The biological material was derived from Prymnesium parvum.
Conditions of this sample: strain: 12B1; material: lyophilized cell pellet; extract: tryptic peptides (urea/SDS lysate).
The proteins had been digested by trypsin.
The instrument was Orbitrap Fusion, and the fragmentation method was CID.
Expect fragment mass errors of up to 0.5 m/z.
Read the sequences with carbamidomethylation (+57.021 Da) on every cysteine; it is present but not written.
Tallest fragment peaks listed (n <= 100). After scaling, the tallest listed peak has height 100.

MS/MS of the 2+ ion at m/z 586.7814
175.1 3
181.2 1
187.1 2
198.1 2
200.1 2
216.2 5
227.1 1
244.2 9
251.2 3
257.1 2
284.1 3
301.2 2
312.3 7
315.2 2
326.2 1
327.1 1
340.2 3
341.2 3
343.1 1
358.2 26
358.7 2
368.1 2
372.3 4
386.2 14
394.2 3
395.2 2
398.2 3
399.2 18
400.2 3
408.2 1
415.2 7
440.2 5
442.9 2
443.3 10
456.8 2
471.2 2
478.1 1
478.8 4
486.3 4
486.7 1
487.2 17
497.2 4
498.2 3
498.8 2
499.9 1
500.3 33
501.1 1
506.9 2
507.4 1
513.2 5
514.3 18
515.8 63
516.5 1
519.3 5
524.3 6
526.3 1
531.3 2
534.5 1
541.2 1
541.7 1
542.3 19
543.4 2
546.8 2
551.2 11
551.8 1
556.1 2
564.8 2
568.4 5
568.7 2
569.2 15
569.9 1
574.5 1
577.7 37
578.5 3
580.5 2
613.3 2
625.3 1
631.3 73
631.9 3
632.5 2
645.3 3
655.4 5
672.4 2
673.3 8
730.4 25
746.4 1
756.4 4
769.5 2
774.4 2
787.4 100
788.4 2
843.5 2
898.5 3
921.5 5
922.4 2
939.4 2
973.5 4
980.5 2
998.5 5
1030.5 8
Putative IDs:
1. AAGWGVMTSHR: confident, 99%
Modified residues: none
Chemical formula: C50H77N17O14S
Monoisotopic mass: 1171.5557 Da
Backbone bonds with an ion: 10 of 10
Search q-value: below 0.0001
Measured neutral mass: 1171.548 Da
Residues whose order the peaks leave open: none
Fragment ions:
m/z 787.4: y7+
m/z 631.3: y5+
m/z 515.8: y9++
m/z 577.7: precursor-H2O++
m/z 500.3: y4+
m/z 358.2: a4+
m/z 730.4: y6+
m/z 542.3: b6+
m/z 514.3: a6+
m/z 399.2: y3+
m/z 487.2: y8++
m/z 386.2: b4+
m/z 551.2: y10++
m/z 443.3: b5+
m/z 673.3: b7+
m/z 1030.5: y9+
m/z 312.3: y2+
m/z 415.2: a5+
m/z 524.3: b6-H2O+
m/z 655.4: b7-H2O+
m/z 998.5: b10+
m/z 973.5: y8+
m/z 756.4: b8-H2O+
m/z 645.3: a7+
m/z 175.1: y1+
m/z 400.2: y3+ isotope
m/z 774.4: b8+
m/z 980.5: b10-H2O+
m/z 543.4: b6+ isotope
m/z 769.5: y7-H2O+
m/z 613.3: y5-H2O+
m/z 843.5: b9-H2O+
m/z 788.4: y7+ isotope